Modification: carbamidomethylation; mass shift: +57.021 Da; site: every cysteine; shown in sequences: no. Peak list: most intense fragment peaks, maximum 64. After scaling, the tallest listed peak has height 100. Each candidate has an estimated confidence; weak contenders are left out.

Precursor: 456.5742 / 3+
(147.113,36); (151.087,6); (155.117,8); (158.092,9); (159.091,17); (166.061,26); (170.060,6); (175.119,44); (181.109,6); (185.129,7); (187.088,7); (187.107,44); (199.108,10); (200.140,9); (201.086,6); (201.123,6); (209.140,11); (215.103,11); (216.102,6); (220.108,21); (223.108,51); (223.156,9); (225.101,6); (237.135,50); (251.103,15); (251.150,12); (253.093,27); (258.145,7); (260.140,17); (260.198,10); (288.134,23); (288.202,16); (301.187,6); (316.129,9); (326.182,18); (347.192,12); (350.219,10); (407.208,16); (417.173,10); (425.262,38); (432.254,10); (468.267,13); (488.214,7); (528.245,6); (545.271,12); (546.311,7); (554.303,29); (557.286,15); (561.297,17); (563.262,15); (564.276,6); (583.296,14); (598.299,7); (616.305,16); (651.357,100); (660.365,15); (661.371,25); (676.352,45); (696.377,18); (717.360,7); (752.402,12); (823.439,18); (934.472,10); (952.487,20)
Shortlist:
#1 KTWEATPEHIR 0.99
Mods: none
Chemical formula: C61H94N18O18
Monoisotopic mass: 1366.6993 Da
Error: +1.0 ppm
Share of listed intensity explained: 36%
Bond coverage: 8 of 10
Neutral mass: 1366.701 Da
Fragment ions: {"y1-NH3": 158.092, "imm. W": 159.091, "y1": 175.119, "y2": 288.202, "y5++": 326.182, "TWE internal": 417.173, "y3": 425.262, "TWEA internal": 488.214, "b4-NH3": 528.245, "b4": 545.271, "y4": 554.303, "b5-H2O": 598.299, "b5": 616.305, "y5": 651.357, "b6": 717.360, "y6": 752.402, "y7": 823.439, "y8-H2O": 934.472, "y8": 952.487}

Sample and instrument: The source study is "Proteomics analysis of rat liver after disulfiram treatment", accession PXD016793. Derived from Rattus norvegicus. Liver homogenized in sodium deoxycholate buffer, reduced/alkylated (TCEP, chloroacetamide), trypsin digested, SDB-RPS StageTip cleanup; nanoLC C18 120 min gradient, Q Exactive HF-X DDA top20 HCD positive mode; MaxQuant LFQ. Recorded for this sample: strain: Sprague-Dawley; material: liver; treatment: disulfiram; dose: 100 mg/kg body weight; medium: standard diet; time: 12 weeks. Proteins were proteolysed with trypsin. Dissociation method: HCD.